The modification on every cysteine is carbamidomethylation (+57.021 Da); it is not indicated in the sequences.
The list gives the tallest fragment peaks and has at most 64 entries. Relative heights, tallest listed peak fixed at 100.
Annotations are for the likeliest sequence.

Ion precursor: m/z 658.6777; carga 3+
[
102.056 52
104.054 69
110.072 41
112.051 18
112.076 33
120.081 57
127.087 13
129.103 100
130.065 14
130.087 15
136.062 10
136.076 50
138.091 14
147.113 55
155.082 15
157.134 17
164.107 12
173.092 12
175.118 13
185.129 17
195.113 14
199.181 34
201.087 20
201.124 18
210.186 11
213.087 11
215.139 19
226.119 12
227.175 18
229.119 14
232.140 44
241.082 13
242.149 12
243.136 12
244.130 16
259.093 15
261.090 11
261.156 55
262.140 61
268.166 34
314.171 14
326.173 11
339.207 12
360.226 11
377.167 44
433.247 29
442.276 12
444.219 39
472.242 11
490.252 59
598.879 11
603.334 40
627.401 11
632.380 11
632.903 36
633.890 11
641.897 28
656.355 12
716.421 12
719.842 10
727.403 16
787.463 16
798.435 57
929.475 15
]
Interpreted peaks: y_1 = 147.113 | y_2 = 262.140 | y_3 = 377.167 | y_4 = 490.252 | y_5 = 603.334 | y_6 = 716.421 | y_7 = 787.463 | b_6 = 656.355 | b_7 = 727.403 | b_8 = 798.435 | b_9 = 929.475 | y_1-H2O = 129.103 | y_1-NH3 = 130.087 | y_2-H2O = 244.130 | y_4-H2O = 472.242 | int LGA = 242.149 | int EAL = 314.171 | imm E = 102.056 | imm M = 104.054
Proposed peptide: KIEDLGAAMEEALILDN(deam)K (prob. 99%)
Precursor mass error: +4.3 ppm; Bond coverage: 11 of 17; Source protein: Spectrin alpha chain, non-erythrocytic 1 (SPTAN1, Q13813); Taxon: Homo sapiens; Residues whose order the peaks leave open: K1-G6

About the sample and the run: The sample originates from Homo sapiens. Conditions of this sample: strain: primary human umbilical vein endothelial cells (HUVEC); material: cells; extract: nuclear protein fraction; treatment: untreated control; method: Q Exactive, data-dependent label-free. Digestion: trypsin. For these spectra the fragmentation method was HCD.